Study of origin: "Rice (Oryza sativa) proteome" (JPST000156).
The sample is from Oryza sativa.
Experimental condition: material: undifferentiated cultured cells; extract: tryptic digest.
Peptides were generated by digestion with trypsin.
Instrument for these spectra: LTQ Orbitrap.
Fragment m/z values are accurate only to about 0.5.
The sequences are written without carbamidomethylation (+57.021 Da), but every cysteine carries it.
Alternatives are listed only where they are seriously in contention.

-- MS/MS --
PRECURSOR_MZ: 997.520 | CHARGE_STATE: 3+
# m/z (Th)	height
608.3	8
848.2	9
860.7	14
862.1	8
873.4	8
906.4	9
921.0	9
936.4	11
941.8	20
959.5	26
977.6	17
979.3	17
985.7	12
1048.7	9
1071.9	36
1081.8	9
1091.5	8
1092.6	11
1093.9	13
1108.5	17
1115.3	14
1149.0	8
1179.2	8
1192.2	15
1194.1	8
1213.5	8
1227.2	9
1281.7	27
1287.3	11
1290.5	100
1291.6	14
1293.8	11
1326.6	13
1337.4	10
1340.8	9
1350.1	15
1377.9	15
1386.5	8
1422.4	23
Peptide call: NPVIIAGAGLFDREDQDALFSTIETVAK (high)
Mods: none | Formula: C133H212N34O44 | Monoisotopic mass: 2989.5397 Da | Bonds covered: 9 of 27 | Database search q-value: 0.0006 | Protein match: Os03g0713400 protein (Os03g0713400, A3AM18) | Taxon: Oryza sativa | Residues the ladder does not order: P2-V3, I4-A6, G7-D17, L19-F20, T22-E24, V26-K28
Fragment assignments:
1071.9: b20(2+)
959.5: y27(3+)
1422.4: y13 or b27(2+)
941.8: b18(2+)
1108.5: y10
1192.2: y22(2+)
1115.3: b21(2+)
1287.3: b24(2+)
1337.4: b25(2+)
848.2: y8
1340.8: y25(2+)
906.4: b10 or b17(2+)
608.3: b6
1213.5: b23-H2O(2+)
1091.5: y10-NH3
1179.2: y11